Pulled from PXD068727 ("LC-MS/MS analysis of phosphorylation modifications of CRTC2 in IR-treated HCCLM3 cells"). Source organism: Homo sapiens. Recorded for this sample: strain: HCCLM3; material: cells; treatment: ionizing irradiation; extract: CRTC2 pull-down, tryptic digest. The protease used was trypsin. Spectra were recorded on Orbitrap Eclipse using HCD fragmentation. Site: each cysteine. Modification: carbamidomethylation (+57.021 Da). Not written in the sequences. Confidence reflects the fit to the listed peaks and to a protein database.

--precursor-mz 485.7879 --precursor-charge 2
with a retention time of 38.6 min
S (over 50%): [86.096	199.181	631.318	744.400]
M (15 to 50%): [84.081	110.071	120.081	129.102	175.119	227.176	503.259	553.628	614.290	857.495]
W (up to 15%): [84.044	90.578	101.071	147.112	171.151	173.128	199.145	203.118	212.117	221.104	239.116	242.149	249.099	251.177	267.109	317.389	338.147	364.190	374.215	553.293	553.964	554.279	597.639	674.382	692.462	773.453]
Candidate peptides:
  LLLQEQAR (99%)
PTMs: none
Theoretical neutral mass: 969.5607 Da
Mass error: +0.5 ppm
Explained intensity: 63%
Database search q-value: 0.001
From protein: Pleckstrin homology domain-containing family M member 1 (PLEKHM1, Q9Y4G2)
Location: 137-144
Residues the ladder does not order: Q6-A7
Assignments:
mz,ion
84.04,E-H2O immonium
86.10,L/I immonium
101.07,Q immonium
175.12,y1
199.18,a2
227.18,b2
242.15,int(LQ)
364.19,y6-NH3++
374.22,y3
503.26,y4
614.29,y5-NH3
631.32,y5
744.40,y6